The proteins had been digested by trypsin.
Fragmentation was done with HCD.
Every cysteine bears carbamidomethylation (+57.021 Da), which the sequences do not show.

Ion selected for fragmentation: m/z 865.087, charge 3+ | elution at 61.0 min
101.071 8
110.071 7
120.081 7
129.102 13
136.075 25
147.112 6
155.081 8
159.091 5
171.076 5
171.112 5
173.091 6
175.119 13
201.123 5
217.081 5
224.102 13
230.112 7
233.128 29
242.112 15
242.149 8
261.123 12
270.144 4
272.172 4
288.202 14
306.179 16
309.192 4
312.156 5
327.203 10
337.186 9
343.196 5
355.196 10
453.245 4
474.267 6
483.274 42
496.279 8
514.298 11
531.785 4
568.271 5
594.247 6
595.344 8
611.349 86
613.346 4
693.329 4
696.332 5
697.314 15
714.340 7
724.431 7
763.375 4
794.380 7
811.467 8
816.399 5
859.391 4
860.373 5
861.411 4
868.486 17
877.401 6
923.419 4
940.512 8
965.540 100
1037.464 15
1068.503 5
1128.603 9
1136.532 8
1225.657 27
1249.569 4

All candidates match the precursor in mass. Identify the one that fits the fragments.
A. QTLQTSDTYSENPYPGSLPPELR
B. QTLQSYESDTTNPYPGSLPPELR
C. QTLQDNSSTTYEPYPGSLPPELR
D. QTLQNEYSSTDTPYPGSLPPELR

Result: D, QTLQNEYSSTDTPYPGSLPPELR. A count of matched b and y ions gives 14 for A, 14 for B, 14 for C and 16 for D.

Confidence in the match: 0.99
Labelled peaks: 101.071 = a1+, 136.075 = Y immonium, 155.081 = internal PG, 175.119 = y1+, 201.123 = internal SL, 217.081 = internal TD, 224.102 = internal PGS-H2O, 230.112 = b2+, 233.128 = internal PY-CO, 242.112 = internal PGS, 242.149 = internal LQ, 261.123 = internal PY, 288.202 = y2+, 306.179 = y5++, 343.196 = b3+, 355.196 = internal PGSL, 453.245 = b4-H2O+, 474.267 = y9-H2O++, 483.274 = y9++, 514.298 = y4+, 568.271 = b5-NH3+, 611.349 = y5+, 696.332 = b6-H2O+, 697.314 = b6-NH3+, 714.340 = b6+, 724.431 = y6+, 763.375 = y14-NH3++, 811.467 = y7+, 859.391 = b7-H2O+, 860.373 = b7-NH3+, 868.486 = y8+, 877.401 = b7+, 965.540 = y9+, 1128.603 = y10+, 1225.657 = y11+